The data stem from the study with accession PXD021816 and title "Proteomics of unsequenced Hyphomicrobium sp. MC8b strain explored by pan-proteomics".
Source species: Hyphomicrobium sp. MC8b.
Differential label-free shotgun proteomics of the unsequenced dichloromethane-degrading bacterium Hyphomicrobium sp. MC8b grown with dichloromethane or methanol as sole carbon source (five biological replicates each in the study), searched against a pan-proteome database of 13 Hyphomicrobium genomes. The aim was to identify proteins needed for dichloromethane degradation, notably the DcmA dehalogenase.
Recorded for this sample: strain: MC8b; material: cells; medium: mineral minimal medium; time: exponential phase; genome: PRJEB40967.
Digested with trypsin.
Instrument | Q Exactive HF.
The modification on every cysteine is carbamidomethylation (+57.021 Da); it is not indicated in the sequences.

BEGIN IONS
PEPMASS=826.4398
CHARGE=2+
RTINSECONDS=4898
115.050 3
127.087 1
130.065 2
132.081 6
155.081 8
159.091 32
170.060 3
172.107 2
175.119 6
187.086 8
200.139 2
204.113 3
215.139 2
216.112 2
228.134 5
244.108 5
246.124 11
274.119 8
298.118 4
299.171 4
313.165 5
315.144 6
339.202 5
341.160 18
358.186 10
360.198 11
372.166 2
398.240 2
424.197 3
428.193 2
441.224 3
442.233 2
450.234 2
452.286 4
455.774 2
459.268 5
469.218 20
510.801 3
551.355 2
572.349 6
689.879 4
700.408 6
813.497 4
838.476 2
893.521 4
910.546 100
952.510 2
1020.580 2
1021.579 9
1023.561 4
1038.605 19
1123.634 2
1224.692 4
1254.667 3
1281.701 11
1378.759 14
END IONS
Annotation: 175.119 y1 +R, 360.198 y3 +GQ, 459.268 y4 +V, 572.349 y5 +L, 700.408 y6 +Q, 813.497 y7 +L, 910.546 y8 +P, 455.774 y8^2, 1038.605 y9 +Q, 1224.692 y10 +W, 1281.701 y11 +G, 1378.759 y12 +P, 689.879 y12^2, 274.119 b2 +SW, 428.193 b4 +PG, 893.521 y8-NH3, 1021.579 y9-NH3, 246.124 a2, 127.087 internal PG-CO, 155.081 internal PG, 216.112 internal GW-CO, 244.108 internal GW, 315.144 internal WQ, 339.202 internal QPL, 341.160 internal WPG, 372.166 internal GWQ, 398.240 internal QLVG, 452.286 internal PLQL, 469.218 internal PGWQ, 551.355 internal PLQLV, 159.091 Imm-W
Sequence: SWPGWQPLQLVGQR
Certainty: confident, 98%
Alternatives: none found
Modified residues: none | Molecular formula: C77H114N22O19 | Monoisotopic mass: 1650.8631 Da | Precursor error: +1.2 ppm | Share of listed intensity explained: 80% | Backbone bonds with an ion: 11 of 13 | Order not fixed by the main ion series: S1-W2, G12-Q13